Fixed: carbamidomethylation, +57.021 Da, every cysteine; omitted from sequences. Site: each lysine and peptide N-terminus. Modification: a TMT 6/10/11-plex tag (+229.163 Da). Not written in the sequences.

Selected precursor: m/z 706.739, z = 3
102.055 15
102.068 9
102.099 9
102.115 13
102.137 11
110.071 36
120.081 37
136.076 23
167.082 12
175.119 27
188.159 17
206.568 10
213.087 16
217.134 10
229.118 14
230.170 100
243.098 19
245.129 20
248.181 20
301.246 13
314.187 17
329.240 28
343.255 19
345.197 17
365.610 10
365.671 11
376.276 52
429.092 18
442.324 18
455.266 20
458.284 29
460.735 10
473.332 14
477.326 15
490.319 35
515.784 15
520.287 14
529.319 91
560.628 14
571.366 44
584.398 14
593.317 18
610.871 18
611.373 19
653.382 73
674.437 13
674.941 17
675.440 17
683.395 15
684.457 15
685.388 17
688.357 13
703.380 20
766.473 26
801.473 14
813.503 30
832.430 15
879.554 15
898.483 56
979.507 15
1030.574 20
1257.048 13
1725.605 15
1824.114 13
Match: DLAPGTNPPFLIYNK
How sure: 99%
Chemical formula: C94[13C]8H158N20[15N]2O26
Protein match: Chloride intracellular channel protein 2 (Clic2, Q5M883)
Organism: Rattus norvegicus
Order not shown by the fragments: P4-G5, T6-N7, P8-F10
Interpreted peaks:
ion	m/z
imm. F	120.081
imm. Y	136.076
tag ion	230.170
b_1	345.197
y_1	376.276
internal-PPFL	455.266
b_2	458.284
y_2	490.319
b_3	529.319
y_8(2+)	610.871
y_8(2+) M+1	611.373
y_3	653.382
b_5	683.395
y_4	766.473
y_5	879.554
b_7	898.483

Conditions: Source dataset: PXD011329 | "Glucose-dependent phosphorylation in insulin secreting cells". This sample is of Rattus norvegicus origin. Conditions of this sample: strain: INS-1E; material: cell lysate; medium: Krebs-Ringer bicarbonate HEPES buffer; multiplexed conditions: high glucose 16.7 mM and low glucose 2.5 mM at 5, 30 and 60 min. Digested with trypsin. The mass spectrometer used for acquisition was LTQ Orbitrap Elite.